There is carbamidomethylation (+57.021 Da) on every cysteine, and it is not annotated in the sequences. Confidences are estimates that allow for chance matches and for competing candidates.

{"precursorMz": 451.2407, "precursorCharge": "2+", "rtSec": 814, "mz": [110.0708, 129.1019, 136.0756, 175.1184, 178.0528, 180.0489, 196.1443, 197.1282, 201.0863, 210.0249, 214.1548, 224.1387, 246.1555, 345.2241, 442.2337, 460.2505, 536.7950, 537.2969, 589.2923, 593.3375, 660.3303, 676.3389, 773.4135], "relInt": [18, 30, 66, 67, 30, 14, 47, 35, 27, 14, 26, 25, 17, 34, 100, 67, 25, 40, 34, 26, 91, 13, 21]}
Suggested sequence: QLAEDVAR
Probability correct: 0.99
Competing matches: none in contention
Elemental formula: C37H64N12O14
Calculated monoisotopic mass: 900.4665 Da
Error: +0.4 ppm
Share of listed intensity explained: 59%
Backbone bonds with an ion: 7 of 7
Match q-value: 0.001
Observed mass: 900.467 Da
Order not fixed by the main ion series: none
Explained peaks:
442.2337  b4
660.3303  y6
460.2505  y4
175.1184  y1
345.2241  y3
589.2923  y5
201.0863  int AE
214.1548  a2
224.1387  b2-H2O
773.4135  y7
246.1555  y2

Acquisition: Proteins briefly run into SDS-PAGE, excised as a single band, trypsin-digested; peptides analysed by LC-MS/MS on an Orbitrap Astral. Enzymatic digestion was performed using trypsin. Acquired on Orbitrap Astral.